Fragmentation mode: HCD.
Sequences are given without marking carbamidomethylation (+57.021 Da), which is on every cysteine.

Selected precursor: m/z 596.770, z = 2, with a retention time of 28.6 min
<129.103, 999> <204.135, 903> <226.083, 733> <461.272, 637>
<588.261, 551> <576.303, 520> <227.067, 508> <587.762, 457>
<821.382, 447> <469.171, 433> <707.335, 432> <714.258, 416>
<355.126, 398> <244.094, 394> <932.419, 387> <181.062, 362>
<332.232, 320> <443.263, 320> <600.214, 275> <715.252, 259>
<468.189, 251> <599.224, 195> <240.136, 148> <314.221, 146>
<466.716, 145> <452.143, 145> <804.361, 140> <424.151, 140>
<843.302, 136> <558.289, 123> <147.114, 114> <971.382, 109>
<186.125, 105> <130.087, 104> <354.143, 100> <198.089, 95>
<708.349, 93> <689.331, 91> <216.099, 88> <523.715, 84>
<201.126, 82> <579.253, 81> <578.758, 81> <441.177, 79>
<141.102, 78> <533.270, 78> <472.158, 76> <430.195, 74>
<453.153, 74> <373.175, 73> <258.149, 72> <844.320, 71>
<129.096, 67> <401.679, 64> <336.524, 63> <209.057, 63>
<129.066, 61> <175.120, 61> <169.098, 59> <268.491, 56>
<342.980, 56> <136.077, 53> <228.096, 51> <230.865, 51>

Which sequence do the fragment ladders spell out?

With m/z 596.770 and charge 2+, the precursor has a neutral mass of 1191.525 Da.

Beginning at water plus a proton (19.018), read the y ions from the C-terminus:
y1 147.114: +128.096 = K
y2 204.135: +57.021 = G
y3 332.232: +128.097 = K
y4 461.272: +129.040 = E
y5 576.303: +115.031 = D
y6 707.335: +131.032 = M
y7 821.382: +114.047 = N
Last y -> MH+ (whole peptide): 371.15 = a gap that this step does not resolve

So far the sequence reads <gap 371.15>NMDEKGK, with masses in place of the unread parts.

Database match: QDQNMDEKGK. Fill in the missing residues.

Gap 371.15 -> QDQ (371.144)
Its calculated mass is 1191.519 Da, and the precursor gives 1191.525.

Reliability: 0.99
Peak annotations: [(129.103, "y1-H2O"), (204.135, "y2"), (226.083, "b2-H2O"), (461.272, "y4"), (588.261, "parent-NH3²⁺"), (576.303, "y5"), (227.067, "b2-NH3"), (587.762, "parent-H2O²⁺"), (821.382, "y7"), (469.171, "b4-NH3"), (707.335, "y6"), (714.258, "b6-H2O"), (355.126, "b3-NH3"), (244.094, "b2"), (932.419, "y8-NH3"), (332.232, "y3"), (443.263, "y4-H2O"), (600.214, "b5-NH3"), (468.189, "b4-H2O"), (599.224, "b5-H2O"), (240.136, "internal EK-H2O"), (314.221, "y3-H2O"), (466.716, "y8-NH3²⁺"), (804.361, "y7-NH3"), (843.302, "b7-H2O"), (558.289, "y5-H2O"), (147.114, "y1"), (971.382, "b8-H2O"), (186.125, "y2-H2O"), (130.087, "y1-NH3"), (354.143, "b3-H2O"), (689.331, "y6-H2O"), (216.099, "a2"), (523.715, "b9²⁺"), (430.195, "internal DEKG"), (373.175, "internal DEK"), (258.149, "internal EK")]